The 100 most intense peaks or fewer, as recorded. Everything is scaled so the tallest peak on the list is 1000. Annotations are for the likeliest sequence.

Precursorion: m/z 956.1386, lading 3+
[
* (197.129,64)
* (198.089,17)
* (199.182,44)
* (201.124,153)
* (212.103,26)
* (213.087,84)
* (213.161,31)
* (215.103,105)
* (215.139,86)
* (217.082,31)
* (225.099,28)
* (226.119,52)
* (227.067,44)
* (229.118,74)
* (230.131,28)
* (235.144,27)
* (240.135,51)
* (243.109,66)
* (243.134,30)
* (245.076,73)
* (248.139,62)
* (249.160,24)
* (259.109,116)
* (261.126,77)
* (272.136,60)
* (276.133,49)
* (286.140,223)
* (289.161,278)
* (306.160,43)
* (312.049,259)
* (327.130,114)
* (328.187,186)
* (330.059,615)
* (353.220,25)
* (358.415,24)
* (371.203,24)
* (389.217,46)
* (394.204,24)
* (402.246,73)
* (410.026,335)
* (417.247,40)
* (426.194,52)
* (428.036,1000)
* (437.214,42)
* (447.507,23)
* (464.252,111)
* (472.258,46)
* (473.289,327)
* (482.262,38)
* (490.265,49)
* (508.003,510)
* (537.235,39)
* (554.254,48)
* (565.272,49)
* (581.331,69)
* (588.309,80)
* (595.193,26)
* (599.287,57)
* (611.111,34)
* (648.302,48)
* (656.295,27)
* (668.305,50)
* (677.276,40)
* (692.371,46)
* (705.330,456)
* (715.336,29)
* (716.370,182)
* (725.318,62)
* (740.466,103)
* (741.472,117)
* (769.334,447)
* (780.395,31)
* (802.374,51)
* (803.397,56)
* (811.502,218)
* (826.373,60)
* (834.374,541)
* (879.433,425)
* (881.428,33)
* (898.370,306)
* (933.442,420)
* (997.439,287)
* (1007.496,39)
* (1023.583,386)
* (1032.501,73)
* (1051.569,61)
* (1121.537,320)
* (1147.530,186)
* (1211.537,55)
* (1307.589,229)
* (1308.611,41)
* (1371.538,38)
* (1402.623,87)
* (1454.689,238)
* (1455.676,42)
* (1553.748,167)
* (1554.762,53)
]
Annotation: a2 (248.139), b2-NH3 (259.109), y2-NH3 (272.136), b2 (276.133), y5-NH3^2 (286.140), y2 (289.161), int PDN (327.130), b3-H2O (371.203), b3 (389.217), y3 (402.246), b4-H2O (472.258), y4 (473.289), b4 (490.265), int PDNVQ (554.254), y5 (588.309), y6 (716.370), y7 (879.433), y8 (1007.496), y9 (1121.537), y11 (1454.689), y12 (1553.748), y12 M+1 (1554.762)
Best match: QFITPDNVQNGVVFWNQYQDALNR - 0.99
Modifications: none
Precursor error: +3.7 ppm
Explained intensity: 24%
Cleavages seen: 13 of 23
Likely interfering peptide: EGVITVEDGTGLEDELDVVEGM[Oxidation]QFDR (3+, m/z 956.77): y3 (437.214), y4 (565.272), y6 (769.334), y7 (898.370), y8 (997.439), y10 (1211.537)

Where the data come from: The protease used was trypsin.